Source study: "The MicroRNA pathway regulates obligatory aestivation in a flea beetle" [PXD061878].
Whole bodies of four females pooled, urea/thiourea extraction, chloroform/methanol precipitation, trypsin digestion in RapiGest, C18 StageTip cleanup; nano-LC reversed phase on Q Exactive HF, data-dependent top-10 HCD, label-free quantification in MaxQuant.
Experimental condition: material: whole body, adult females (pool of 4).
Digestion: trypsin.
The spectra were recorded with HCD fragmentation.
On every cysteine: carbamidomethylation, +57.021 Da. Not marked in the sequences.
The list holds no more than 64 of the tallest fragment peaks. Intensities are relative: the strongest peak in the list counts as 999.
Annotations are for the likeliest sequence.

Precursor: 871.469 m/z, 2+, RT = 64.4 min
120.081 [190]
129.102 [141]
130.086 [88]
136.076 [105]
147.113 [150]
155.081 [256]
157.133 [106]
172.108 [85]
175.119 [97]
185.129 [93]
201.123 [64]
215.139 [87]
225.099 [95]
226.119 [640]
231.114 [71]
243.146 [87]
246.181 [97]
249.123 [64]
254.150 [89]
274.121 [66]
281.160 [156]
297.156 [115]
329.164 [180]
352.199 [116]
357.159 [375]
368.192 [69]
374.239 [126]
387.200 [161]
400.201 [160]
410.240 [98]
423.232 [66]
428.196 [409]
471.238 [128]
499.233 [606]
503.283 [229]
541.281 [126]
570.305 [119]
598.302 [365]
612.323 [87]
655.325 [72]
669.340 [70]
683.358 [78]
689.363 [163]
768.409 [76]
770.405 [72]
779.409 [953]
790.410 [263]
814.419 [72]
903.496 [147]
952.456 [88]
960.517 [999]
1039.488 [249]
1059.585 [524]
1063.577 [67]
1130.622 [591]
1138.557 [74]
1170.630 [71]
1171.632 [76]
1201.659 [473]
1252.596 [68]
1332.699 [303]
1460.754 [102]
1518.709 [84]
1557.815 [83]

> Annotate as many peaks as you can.
y1 +K (147.113); y2 +V (246.181); y3 +Q (374.239); y4 +E (503.283); y5 +W (689.363); y6 +T (790.410); y7 +L (903.496); y8 +G (960.517); y9 +V (1059.585); y10 +A (1130.622); y11 +A (1201.659); y12 +M (1332.699); y14 +GA (1460.754); y15 +P (1557.815); y15^2 (779.409); b2 +LA (185.129); b5 +PGA (410.240); b6 +M (541.281); b7 +A (612.323); b8 +A (683.358); y1-H2O (129.102); y1-NH3 (130.086); y15-H2O^2 (770.405); a2 (157.133); PG internal (155.081); LT internal (215.139); APG internal (226.119); AMA internal (274.121); APGA internal (297.156); PGAM internal (357.159); PGAMA internal (428.196); PGAMAA internal (499.233)

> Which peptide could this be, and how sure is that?
* LAPGAMAAVGLTWEQVK (very high)

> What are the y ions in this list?
y1, y2, y3, y4, y5, y6, y7, y8, y9, y10, y11, y12, y14 and y15.

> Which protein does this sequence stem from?
Fatty acid synthase (PSYICH_LOCUS15116, A0A9P0DBQ1), residues 629 to 645.

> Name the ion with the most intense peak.
The signal at m/z 960.517 corresponds to y8, namely the last 8 residues (GLTWEQVK), charge 1+.

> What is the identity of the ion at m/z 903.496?
The ion y7 accounts for m/z 903.496: the last 7 residues (LTWEQVK), charge 1+.